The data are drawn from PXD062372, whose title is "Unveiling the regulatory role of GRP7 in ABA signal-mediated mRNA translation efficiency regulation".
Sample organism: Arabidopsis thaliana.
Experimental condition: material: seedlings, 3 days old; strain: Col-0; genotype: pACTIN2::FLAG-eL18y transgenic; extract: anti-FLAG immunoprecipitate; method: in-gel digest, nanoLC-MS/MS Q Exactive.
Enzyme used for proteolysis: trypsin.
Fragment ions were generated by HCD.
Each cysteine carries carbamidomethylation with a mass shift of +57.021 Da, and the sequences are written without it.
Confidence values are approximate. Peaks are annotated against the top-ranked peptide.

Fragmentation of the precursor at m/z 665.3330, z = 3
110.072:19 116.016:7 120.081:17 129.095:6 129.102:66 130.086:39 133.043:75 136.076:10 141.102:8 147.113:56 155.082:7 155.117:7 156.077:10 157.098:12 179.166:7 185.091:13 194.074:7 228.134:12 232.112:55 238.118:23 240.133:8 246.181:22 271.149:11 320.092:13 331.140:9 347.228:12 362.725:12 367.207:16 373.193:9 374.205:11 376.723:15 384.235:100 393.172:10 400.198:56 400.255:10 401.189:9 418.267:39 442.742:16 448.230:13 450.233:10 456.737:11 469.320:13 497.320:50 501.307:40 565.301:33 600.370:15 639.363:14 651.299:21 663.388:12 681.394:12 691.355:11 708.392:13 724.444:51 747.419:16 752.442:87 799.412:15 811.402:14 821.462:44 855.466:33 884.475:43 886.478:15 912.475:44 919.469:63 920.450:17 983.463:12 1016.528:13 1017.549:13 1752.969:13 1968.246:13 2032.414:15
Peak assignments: [(129.102, "y1-H2O"), (130.086, "y1-NH3"), (133.043, "C(cam) immonium"), (147.113, "y1"), (228.134, "b2"), (246.181, "y2"), (320.092, "GDM[+15.9949] internal"), (347.228, "y3"), (367.207, "b3-NH3"), (376.723, "b7++"), (384.235, "b3"), (400.255, "y4-H2O"), (418.267, "y4"), (448.230, "b8-NH3++"), (456.737, "b8++"), (469.320, "a4"), (497.320, "b4"), (565.301, "y5"), (600.370, "y6-CH4SO"), (663.388, "b6-H2O"), (681.394, "b6"), (724.444, "a7"), (752.442, "b7"), (811.402, "y7"), (884.475, "a8"), (912.475, "b8"), (983.463, "y9")]
Potential peptides: {"LNRLPSACVGDM[+15.9949]VM[+15.9949]ATVK": "99%"}
PTMs: oxidation on M12 and oxidation on M14
Formula: C82H144N24O27S3
Monoisotopic mass: 1992.9795 Da
Intensity explained: 55%
Backbone bonds with an ion: 13 of 17
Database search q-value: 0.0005
Stretches of unproven order: L1-N2, P5-S6, G10-D11, M12-V13